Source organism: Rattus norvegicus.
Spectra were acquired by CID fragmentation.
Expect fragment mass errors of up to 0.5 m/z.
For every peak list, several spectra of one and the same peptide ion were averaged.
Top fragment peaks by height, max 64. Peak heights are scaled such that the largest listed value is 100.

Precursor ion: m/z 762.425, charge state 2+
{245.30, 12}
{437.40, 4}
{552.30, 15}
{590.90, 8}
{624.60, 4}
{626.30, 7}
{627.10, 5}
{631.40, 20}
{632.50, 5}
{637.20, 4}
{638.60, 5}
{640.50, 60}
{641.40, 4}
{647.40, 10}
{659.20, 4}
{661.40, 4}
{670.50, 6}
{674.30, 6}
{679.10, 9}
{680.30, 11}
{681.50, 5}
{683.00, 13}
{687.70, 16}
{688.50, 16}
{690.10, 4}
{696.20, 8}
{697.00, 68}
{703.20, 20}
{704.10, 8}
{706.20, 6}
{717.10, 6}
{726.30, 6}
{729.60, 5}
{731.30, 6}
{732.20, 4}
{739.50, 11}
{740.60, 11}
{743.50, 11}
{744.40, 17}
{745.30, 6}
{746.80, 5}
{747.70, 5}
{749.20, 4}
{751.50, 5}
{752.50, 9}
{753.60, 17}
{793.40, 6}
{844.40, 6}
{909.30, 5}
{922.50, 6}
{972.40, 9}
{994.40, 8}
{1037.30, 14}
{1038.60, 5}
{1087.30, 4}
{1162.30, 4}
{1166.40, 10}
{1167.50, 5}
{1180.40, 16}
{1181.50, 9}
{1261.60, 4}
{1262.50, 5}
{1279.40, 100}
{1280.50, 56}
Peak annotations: 552.30 b5 | 626.30 y5-NH3 | 631.40 y11-H2O++ | 640.50 y11++ | 683.00 b6 | 697.00 y12++ | 726.30 y6-H2O | 744.40 y6 | 745.30 y6 iso1 | 753.60 p-H2O++ | 972.40 y8 | 994.40 b9 | 1166.40 y10 | 1167.50 y10 iso1 | 1261.60 y11-H2O | 1262.50 y11-NH3 | 1279.40 y11 | 1280.50 y11 iso1
Proposed sequence: MLLGHMPTIELLR (99%)
Modifications: none
Formula: C68H118N18O17S2
Explained intensity: 56%
Order not fixed by the main ion series: G4-H5, T8-I9, E10-R13